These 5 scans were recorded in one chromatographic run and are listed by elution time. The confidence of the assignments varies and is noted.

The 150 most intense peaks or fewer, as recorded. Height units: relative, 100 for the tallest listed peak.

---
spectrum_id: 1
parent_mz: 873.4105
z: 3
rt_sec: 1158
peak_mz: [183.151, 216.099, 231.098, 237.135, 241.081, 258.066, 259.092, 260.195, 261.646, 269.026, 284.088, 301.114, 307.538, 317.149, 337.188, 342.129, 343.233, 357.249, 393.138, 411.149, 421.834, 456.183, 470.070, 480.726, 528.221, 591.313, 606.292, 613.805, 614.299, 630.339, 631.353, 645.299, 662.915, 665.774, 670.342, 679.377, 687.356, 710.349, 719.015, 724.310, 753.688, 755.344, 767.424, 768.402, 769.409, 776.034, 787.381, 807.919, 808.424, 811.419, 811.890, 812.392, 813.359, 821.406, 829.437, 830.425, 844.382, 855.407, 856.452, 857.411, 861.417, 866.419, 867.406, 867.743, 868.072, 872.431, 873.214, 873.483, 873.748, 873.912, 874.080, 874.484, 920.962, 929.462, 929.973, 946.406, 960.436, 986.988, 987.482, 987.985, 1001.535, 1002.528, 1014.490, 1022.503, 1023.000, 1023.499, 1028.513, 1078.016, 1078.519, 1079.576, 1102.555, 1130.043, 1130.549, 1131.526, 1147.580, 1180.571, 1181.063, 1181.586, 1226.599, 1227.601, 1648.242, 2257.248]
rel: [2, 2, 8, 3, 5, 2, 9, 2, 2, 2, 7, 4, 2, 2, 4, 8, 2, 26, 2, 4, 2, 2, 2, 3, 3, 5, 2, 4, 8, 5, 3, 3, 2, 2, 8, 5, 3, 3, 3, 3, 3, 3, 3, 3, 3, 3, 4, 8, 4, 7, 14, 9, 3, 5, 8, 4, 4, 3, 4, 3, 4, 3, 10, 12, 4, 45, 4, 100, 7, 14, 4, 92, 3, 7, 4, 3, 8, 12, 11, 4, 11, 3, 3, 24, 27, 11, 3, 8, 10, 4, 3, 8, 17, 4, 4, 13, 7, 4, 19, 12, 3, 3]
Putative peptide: EETSQADQDIQDKEPHC[Carbamidomethyl]HIPIK [99%]
Interpreted peaks:
1023.000: y17++ 13C
357.249: y3
1022.503: y17++
1130.549: y19++ 13C
1180.571: y20++
867.743: p-H2O+++ 13C
986.988: y16++
987.482: y16++ 13C
1023.499: y17++ 13C2
1001.535: y8
867.406: p-H2O+++
1078.519: y18-NH3++ 13C
259.092: b2
342.129: b3-H2O
807.919: y13++
1130.043: y19++
1078.016: y18-NH3++
231.098: a2
1181.063: y20++ 13C
929.462: y15++
241.081: b2-H2O
787.381: y20+++
868.072: p-H2O+++ 13C2
808.424: y13++ 13C
987.985: y16++ 13C2
920.962: y15-NH3++
767.424: y6
687.356: y11++
260.195: y2

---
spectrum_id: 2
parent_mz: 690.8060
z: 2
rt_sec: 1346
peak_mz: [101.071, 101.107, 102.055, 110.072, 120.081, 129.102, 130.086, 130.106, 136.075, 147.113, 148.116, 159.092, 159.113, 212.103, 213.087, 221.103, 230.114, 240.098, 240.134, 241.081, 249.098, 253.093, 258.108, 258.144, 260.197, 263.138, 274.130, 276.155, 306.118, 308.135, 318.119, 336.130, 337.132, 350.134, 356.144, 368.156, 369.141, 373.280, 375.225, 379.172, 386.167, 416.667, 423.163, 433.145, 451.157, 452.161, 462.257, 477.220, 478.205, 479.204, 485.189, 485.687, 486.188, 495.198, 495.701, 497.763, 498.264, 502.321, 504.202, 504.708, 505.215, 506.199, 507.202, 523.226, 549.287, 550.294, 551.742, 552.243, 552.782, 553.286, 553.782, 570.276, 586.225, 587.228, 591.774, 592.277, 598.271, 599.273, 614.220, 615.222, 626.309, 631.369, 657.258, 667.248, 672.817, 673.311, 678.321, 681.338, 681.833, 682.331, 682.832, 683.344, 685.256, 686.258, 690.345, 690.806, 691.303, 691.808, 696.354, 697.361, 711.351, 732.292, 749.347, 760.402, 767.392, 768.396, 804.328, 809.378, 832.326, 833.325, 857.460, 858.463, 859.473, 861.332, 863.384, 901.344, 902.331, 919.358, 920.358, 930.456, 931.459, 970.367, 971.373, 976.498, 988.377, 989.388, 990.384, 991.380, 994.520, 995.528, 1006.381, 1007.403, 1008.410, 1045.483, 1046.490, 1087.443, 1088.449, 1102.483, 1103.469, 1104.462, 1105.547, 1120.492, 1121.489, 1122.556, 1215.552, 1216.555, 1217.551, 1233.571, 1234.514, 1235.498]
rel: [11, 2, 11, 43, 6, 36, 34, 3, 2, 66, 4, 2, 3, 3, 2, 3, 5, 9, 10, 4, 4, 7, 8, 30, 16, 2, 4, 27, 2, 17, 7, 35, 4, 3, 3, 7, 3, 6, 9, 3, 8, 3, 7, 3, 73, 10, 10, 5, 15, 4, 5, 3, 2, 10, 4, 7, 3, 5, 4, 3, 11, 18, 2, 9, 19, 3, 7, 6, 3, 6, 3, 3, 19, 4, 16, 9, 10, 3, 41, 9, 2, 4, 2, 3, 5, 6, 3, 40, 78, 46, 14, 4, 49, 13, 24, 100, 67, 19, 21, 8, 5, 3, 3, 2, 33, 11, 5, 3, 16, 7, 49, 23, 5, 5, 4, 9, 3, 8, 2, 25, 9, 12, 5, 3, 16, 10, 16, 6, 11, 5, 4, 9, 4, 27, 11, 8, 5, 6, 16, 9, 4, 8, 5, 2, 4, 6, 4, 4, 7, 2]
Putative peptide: [Gln->pyro-Glu]-QSHDYAFSSVEK [99%]
Interpreted peaks:
690.806: p++
451.157: b4
691.303: p++ 13C
147.113: y1
685.256: b6
110.072: imm. H
614.220: b5
129.102: y1-H2O
336.130: b3
130.086: y1-NH3
767.392: y7
258.144: y2-H2O
1045.483: y9
276.155: y2
930.456: y8
696.354: y6
549.287: y5
691.808: p++ 13C2
586.225: a5
308.135: a3
988.377: b9-H2O
591.774: y10++
832.326: b7
686.258: b6 13C
102.055: imm. E
768.396: y7 13C
101.071: imm. Q
1046.490: y9 13C
462.257: y4
452.161: b4 13C
989.388: b9-H2O 13C
901.344: b8-H2O
931.459: y8 13C
375.225: y3
615.222: b5 13C
592.277: y10++ 13C
697.361: y6 13C
919.358: b8
1087.443: b10-H2O
253.093: int HD
833.325: b7 13C
318.119: b3-H2O
423.163: a4
120.081: imm. F
804.328: a7
1088.449: b10-H2O 13C
587.228: a5 13C
148.116: y1 13C
337.132: b3 13C
1006.381: b9
550.294: y5 13C
902.331: b8-NH3
130.106: y1-H2O 13C
350.134: int DYA
667.248: b6-H2O
416.667: b7++
433.145: b4-H2O
657.258: a6
920.358: b8 13C
101.107: imm. K
136.075: imm. Y

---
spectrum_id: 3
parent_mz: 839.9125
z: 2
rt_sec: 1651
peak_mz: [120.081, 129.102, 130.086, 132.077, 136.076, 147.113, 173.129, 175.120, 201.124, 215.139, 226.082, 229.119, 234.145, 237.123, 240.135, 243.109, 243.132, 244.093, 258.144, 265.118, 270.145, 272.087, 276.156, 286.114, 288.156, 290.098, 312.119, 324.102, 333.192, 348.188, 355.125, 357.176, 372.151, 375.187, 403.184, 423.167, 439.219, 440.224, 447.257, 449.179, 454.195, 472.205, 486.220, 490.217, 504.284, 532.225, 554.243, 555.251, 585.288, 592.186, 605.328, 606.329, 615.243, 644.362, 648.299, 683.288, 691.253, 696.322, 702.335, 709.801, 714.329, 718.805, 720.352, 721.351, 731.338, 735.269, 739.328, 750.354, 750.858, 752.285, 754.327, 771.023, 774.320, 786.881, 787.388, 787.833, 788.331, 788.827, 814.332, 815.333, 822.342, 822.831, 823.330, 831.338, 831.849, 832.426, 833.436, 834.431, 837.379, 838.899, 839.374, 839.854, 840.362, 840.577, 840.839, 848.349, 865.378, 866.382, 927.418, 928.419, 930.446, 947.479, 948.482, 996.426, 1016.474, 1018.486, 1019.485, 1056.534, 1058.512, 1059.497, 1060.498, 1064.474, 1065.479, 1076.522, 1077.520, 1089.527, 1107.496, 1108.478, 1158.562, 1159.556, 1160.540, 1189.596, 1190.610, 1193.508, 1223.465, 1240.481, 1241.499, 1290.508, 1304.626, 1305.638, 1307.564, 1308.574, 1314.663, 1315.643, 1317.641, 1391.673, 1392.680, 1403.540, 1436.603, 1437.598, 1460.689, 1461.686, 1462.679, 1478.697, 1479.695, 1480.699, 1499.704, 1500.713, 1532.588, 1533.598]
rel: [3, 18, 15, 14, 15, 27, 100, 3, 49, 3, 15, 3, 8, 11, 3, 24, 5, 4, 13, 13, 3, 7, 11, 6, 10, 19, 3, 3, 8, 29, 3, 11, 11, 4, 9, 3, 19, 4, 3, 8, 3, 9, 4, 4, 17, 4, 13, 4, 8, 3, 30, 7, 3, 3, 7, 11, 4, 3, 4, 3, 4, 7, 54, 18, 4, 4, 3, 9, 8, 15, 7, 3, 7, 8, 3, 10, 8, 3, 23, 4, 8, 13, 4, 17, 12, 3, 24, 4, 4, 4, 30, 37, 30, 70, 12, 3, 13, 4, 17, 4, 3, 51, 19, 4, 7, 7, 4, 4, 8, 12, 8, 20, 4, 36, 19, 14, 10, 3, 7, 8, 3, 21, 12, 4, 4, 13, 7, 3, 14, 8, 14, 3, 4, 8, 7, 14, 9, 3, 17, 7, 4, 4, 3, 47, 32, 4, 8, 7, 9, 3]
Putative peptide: TVSSDLENIDTGVNSK [99%]
Interpreted peaks:
173.129: a2
720.352: y7
947.479: y9
201.124: b2
1478.697: y14
1076.522: y10
1479.695: y14 13C
605.328: y6
348.188: y3
147.113: y1
833.436: y8
1189.596: y11
948.482: y9 13C
290.098: int SSD
1077.520: y10 13C
721.351: y7 13C
129.102: y1-H2O
130.086: y1-NH3
226.082: int EN-H2O
1391.673: y13
1304.626: y12
258.144: int TGV
1059.497: y10-NH3
357.176: b4-H2O
288.156: b3
472.205: b5-H2O
1392.680: y13 13C
403.184: int SSDL
1305.638: y12 13C
1060.498: y10-NH3 13C
585.288: b6-H2O
234.145: y2
1058.512: y10-H2O
606.329: y6 13C
272.087: int SSD-H2O
243.132: int LE
244.093: int EN
490.217: b5
731.338: y14-NH3++
1480.699: y14 13C2
1461.686: y14-H2O 13C
375.187: b4
714.329: b7-H2O
1460.689: y14-H2O
930.446: y9-NH3
447.257: y4
240.135: int TGV-H2O
270.145: b3-H2O
215.139: int LE-CO
229.119: int DL
1462.679: y14-H2O 13C2

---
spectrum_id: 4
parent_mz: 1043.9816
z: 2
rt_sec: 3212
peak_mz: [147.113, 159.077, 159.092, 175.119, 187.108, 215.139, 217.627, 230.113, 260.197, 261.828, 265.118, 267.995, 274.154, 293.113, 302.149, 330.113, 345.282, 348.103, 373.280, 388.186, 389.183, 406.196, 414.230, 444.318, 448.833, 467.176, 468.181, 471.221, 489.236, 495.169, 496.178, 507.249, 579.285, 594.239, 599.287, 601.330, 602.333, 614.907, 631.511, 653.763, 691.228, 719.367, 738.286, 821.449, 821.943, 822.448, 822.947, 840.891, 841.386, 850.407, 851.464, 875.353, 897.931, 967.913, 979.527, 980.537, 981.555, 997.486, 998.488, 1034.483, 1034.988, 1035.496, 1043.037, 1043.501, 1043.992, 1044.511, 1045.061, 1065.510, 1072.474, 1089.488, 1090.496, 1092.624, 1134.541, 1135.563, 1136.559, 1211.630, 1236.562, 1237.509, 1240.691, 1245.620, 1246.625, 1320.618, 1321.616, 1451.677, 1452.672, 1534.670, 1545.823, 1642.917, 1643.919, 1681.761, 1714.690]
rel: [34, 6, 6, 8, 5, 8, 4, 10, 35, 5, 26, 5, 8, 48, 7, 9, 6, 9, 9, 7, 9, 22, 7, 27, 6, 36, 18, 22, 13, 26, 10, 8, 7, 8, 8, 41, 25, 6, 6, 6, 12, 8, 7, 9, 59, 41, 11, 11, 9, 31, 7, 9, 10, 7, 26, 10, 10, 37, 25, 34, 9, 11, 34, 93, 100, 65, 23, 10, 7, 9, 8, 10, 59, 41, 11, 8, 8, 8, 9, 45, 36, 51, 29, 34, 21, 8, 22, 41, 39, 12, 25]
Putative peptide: EYLTQMWHFMC[Carbamidomethyl]DALIK via the M+1 peak [90%]
Interpreted peaks:
1134.541: y9
1320.618: y10
293.113: b2
997.486: y8
260.197: y2
147.113: y1
1451.677: y11
1034.483: p-H2O++
850.407: y7
1321.616: y10 13C
444.318: y4
265.118: a2
998.488: y8 13C
406.196: b3
1452.672: y11 13C
489.236: b4-H2O
840.891: y13++
1035.496: p-H2O++ 13C2
230.113: int TQ
373.280: y3
841.386: y13++ 13C
1034.988: p-H2O++ 13C
1089.488: b8
719.367: y6
1236.562: b9
1090.496: b8 13C
215.139: int LT
507.249: b4
1072.474: b8-NH3
388.186: b3-H2O
159.092: imm. W

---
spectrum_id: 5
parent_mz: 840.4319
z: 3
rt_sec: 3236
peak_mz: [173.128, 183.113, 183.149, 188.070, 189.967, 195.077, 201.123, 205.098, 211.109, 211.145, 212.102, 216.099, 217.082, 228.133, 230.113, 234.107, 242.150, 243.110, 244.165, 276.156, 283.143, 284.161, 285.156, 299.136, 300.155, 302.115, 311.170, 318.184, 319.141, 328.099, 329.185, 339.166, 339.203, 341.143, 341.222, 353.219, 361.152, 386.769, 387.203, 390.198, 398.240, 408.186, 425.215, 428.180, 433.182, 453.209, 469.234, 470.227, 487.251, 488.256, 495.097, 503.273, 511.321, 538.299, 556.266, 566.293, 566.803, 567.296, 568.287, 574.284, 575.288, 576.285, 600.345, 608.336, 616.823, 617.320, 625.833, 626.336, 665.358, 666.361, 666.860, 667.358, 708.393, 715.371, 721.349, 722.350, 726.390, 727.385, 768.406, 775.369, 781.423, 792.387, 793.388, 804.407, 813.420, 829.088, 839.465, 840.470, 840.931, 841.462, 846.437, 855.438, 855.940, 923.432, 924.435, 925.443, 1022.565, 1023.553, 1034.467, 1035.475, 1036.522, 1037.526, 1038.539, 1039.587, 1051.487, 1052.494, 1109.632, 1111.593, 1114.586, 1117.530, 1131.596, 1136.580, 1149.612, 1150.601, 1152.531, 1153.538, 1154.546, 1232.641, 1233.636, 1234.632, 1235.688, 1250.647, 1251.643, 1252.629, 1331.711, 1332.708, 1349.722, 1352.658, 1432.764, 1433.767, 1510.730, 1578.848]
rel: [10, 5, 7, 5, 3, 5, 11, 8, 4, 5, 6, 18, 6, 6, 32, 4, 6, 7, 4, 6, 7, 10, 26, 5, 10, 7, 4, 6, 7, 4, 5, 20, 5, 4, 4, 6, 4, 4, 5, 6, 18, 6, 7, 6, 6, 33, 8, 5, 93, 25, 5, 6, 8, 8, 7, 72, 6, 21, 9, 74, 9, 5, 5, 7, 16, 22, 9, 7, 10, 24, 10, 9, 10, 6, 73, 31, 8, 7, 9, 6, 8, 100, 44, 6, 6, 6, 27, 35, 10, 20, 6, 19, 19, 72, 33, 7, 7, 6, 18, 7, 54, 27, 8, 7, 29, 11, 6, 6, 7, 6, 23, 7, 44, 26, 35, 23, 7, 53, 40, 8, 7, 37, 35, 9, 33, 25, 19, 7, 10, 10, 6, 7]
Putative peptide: QVQNLVFHSLTVTQMAFSPNEK via the M+1 peak [75%]; alternatively Q[Deamidated]VQNLVFHSLTVTQMAFSPNEK [5%]; alternatively QVQN[Deamidated]LVFHSLTVTQMAFSPNEK [5%]
Interpreted peaks (first sequence):
792.387: y7
487.251: y4
574.284: y5
721.349: y6
566.293: b5-NH3
923.432: y8
1036.522: b9-NH3
793.388: y7 13C
1149.612: b10-NH3
1250.647: b11-NH3
1152.531: y10
1251.643: b11-NH3 13C
453.209: b4-NH3
924.435: y8 13C
230.113: int TQ
722.350: y6 13C
1051.487: y9
1037.526: b9-NH3 13C
488.256: y4 13C
666.361: b6-NH3 13C
1153.538: y10 13C
567.296: b5-NH3 13C
339.166: b3-NH3
1349.722: b12-NH3
855.438: b15-NH3++
855.940: b15-NH3++ 13C
1034.467: y9-NH3
201.123: int SL
1052.494: y9 13C
665.358: b6-NH3
173.128: int SL-CO
575.288: y5 13C
667.358: b6-NH3 13C2
625.833: b11-NH3++
469.234: y4-H2O
1035.475: y9-NH3 13C
1352.658: y12
925.443: y8 13C2
556.266: y5-H2O
626.336: b11-NH3++ 13C
243.110: int QN
1154.546: y10 13C2
1578.848: b14-NH3
428.180: int SPNE
212.102: int PN
276.156: y2
228.133: b2
775.369: y7-NH3
390.198: y3
470.227: b4
183.113: int SL-H2O
299.136: int SPN
361.152: int TQM
211.109: b2-NH3
341.143: int PNE

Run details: The sample under study is from Homo sapiens. The sample: run type: fraction series; strain: Hep3B; material: cells; health: hepatocellular carcinoma; method: Q Exactive, data-dependent LC-MS/MS; fraction: fraction 20. Note that fragmentation was by HCD.